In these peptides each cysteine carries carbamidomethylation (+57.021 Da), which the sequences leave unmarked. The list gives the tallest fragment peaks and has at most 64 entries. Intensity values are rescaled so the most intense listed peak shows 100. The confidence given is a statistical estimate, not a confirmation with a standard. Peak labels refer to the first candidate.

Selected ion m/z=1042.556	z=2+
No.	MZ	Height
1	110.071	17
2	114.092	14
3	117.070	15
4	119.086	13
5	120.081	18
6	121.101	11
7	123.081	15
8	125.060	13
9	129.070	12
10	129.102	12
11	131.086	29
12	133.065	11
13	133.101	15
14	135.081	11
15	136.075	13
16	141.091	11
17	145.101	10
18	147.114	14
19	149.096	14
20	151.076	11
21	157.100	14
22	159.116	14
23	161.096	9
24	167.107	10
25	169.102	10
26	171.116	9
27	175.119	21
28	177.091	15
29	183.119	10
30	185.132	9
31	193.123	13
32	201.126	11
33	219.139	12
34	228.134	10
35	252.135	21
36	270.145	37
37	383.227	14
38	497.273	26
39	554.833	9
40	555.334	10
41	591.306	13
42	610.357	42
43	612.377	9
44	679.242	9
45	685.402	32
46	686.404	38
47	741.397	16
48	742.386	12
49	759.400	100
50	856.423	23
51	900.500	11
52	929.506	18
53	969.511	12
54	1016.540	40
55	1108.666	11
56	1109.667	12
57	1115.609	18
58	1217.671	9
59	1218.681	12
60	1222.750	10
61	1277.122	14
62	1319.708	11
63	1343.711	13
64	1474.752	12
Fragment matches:
mz,ion
147.114,y1+ +K
591.306,y5+
759.400,y7+ +PA
929.506,y9+ +GI
1016.540,y10+ +S
1115.609,y11+ +V
1343.711,y13+ +DL
1474.752,y14+ +M
270.145,b2+ +[+42.0106]-VQ
383.227,b3+ +L
497.273,b4+ +N
610.357,b5+ +L
741.397,b6+ +M
856.423,b7+ +D
969.511,b8+ +L
129.102,y1-H2O+
252.135,b2-H2O+
114.092,a1+
228.134,internal LN
Leading candidate: [+42.0106]-VQLNLMDLVSGIPATQSQK
Reliability: 90%
Modified residues: acetylation on the N-terminus
Elemental formula: C90H154N24O30S
Theoretical neutral mass: 2083.0983 Da
Share of listed intensity explained: 43%
Backbone bonds with an ion: 12 of 18
From protein: Laminin subunit beta-3 (LAMB3, Q13751)
Species: Homo sapiens
Observed mass: 2083.097 Da
Order not fixed by the main ion series: V1-Q2, G11-I12, P13-A14, T15-Q18

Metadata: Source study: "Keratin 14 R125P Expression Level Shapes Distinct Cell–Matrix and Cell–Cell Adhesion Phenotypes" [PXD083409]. Sample source (organism): Homo sapiens. Conditions of this sample: material: integrin adhesion complexes from keratinocytes; time: 72 h culture; extract: DTBP-crosslinked integrin adhesion complex isolation, in-gel trypsin digestion. The sample was digested using trypsin. Analysis was carried out on Q Exactive HF.